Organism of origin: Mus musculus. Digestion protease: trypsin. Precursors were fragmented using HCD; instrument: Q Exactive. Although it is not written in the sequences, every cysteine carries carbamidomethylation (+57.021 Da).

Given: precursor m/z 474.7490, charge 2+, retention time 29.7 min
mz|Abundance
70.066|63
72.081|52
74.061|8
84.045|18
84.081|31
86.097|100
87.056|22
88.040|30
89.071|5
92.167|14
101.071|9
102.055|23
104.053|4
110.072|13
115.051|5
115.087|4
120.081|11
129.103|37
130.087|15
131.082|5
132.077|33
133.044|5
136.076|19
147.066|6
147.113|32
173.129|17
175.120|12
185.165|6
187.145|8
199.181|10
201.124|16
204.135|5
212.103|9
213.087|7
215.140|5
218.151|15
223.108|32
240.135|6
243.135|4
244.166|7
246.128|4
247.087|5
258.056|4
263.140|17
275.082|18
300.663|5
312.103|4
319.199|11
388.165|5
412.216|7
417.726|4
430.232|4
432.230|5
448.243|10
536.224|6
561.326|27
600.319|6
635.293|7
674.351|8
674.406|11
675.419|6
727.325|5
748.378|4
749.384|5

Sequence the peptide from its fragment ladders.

The neutral mass of the precursor (m/z 474.7490, 2+) is 947.483 Da.

From the C-terminus, the y series, with water plus one proton (19.018) as its origin:
y1 147.113: +128.095 = K
y2 218.151: +71.038 = A
y3 319.199: +101.048 = T
y4 448.243: +129.044 = E
y5 561.326: +113.083 = L/I
y6 674.406: +113.080 = L/I
Gap from the last y ion to MH+: 274.08 = perhaps C(+57.02) + N (order unknown)

b series, N-terminal end first, starting from the mass of a proton (1.007):
b2 275.082: +274.075 = perhaps C(+57.02) + N (order unknown)
b3 388.165: +113.083 = L/I

Result: [274.075]LLETAK, incomplete where a mass is shown. I and L are not distinguished.

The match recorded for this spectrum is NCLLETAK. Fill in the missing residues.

NC(cam) weighs 274.074, for the gap of 274.075.
The whole peptide comes to 947.475 Da, against 947.483 measured.

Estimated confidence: very strong, 99%
Matched peaks: 147.113 is y1, 218.151 is y2, 319.199 is y3, 448.243 is y4, 561.326 is y5, 674.406 is y6, 417.726 is y7 2+, 275.082 is b2, 388.165 is b3, 129.103 is y1-H2O, 130.087 is y1-NH3, 201.124 is y2-NH3, 430.232 is y4-H2O, 258.056 is b2-NH3, 87.056 is a1, 247.087 is a2, 74.061 is Imm-T, 84.045 is Imm-E-H2O, 84.081 is Imm-K-NH3, 86.097 is Imm-L/I, 102.055 is Imm-E, 133.044 is Imm-C(cam)